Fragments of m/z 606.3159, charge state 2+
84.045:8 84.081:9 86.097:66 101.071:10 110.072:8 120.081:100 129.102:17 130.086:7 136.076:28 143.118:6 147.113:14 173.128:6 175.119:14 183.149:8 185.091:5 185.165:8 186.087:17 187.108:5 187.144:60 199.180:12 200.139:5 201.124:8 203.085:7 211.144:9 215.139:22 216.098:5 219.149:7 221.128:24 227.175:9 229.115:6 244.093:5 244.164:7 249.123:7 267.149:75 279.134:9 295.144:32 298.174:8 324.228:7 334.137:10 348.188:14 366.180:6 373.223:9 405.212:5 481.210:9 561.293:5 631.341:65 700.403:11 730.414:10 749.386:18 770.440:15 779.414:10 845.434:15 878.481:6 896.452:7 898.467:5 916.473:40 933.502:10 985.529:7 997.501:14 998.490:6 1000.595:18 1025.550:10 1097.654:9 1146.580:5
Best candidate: TITFSSLM(ox)APK
Assignment confidence: 85%
Also possible: none close
PTMs: oxidation on M8; Calculated mass: 1210.6268 Da; Share of listed intensity explained: 36%; Backbone bonds with an ion: 5 of 10
Ion assignments:
84.045 8 unassigned
84.081 9 imm. K-NH3
86.097 66 imm. L/I
101.071 10 unassigned
110.072 8 unassigned
120.081 100 imm. F
129.102 17 y1-H2O
130.086 7 y1-NH3
136.076 28 unassigned
143.118 6 unassigned
147.113 14 y1
173.128 6 unassigned
175.119 14 unassigned
183.149 8 unassigned
185.091 5 unassigned
185.165 8 unassigned
186.087 17 unassigned
187.108 5 unassigned
187.144 60 a2
199.180 12 unassigned
200.139 5 unassigned
201.124 8 unassigned
203.085 7 unassigned
211.144 9 unassigned
215.139 22 b2
216.098 5 unassigned
219.149 7 unassigned
221.128 24 unassigned
227.175 9 unassigned
229.115 6 unassigned
244.093 5 unassigned
244.164 7 y2
249.123 7 unassigned
267.149 75 unassigned
279.134 9 unassigned
295.144 32 unassigned
298.174 8 b3-H2O
324.228 7 unassigned
334.137 10 unassigned
348.188 14 unassigned
366.180 6 unassigned
373.223 9 unassigned
405.212 5 unassigned
481.210 9 unassigned
561.293 5 unassigned
631.341 65 unassigned
700.403 11 unassigned
730.414 10 unassigned
749.386 18 y7
770.440 15 unassigned
779.414 10 unassigned
845.434 15 unassigned
878.481 6 unassigned
896.452 7 y8
898.467 5 unassigned
916.473 40 unassigned
933.502 10 y9-CH4SO
985.529 7 unassigned
997.501 14 y9
998.490 6 unassigned
1000.595 18 unassigned
1025.550 10 unassigned
1097.654 9 unassigned
1146.580 5 unassigned
Apparently also in the isolation window: FFADVPSVNSK, 2+, precursor 605.81. Ions: 295.144: b2; 348.188: y3; 366.180: b3; 481.210: b4; 631.341: y6; 845.434: y8; 916.473: y9

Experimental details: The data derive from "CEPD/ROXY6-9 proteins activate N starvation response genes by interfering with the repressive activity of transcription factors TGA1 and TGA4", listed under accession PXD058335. Sample origin: Arabidopsis thaliana. The sample: strain: Col-0; material: root; treatment: biotin 150 µM, 1 h; extract: streptavidin pull-down of biotinylated proteins. The protein sample was treated with trypsin for digestion. Acquisition was done on Q Exactive HF. Fragments with a clear isotope pattern were recalculated as singly charged ions.